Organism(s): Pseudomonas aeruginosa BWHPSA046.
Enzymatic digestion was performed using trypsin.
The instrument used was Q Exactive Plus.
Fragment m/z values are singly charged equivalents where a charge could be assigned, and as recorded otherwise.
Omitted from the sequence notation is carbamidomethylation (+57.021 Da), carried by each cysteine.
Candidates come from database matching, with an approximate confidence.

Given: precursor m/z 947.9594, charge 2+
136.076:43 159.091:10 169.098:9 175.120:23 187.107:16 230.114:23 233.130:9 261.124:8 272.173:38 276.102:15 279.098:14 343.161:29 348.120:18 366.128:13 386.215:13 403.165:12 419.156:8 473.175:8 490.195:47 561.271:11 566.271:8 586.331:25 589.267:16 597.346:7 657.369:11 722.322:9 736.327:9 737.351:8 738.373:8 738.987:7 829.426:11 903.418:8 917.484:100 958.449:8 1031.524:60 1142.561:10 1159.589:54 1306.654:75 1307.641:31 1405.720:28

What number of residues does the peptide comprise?
Length: 16 residues.

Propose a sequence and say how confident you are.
{"DVQM[Oxidation]VFQNPYASLNPR": "99%"}

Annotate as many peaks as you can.
| m/z | ion |
|---|---|
| 917.484 | y8 |
| 1306.654 | y11 |
| 1031.524 | y9 |
| 1159.589 | y10 |
| 490.195 | b4 |
| 136.076 | immonium Y |
| 272.173 | y2 |
| 343.161 | b3 |
| 1405.720 | y12 |
| 586.331 | y5 |
| 175.120 | y1 |
| 589.267 | b5 |
| 187.107 | a2 |
| 276.102 | QM[Oxidation] internal |
| 386.215 | y3 |
| 657.369 | y6 |
| 561.271 | a5 |
| 1142.561 | y10-NH3 |
| 233.130 | PY-CO internal |
| 736.327 | b6 |
| 473.175 | b4-NH3 |
| 261.124 | PY internal |

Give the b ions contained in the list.
b3, b4, b5 and b6.

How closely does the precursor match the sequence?
Theoretical m/z = 947.9594, thus error = 0.0 ppm.

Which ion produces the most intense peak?
mz=917.484; ion=y8; description=the last 8 residues (PYASLNPR), charge 1+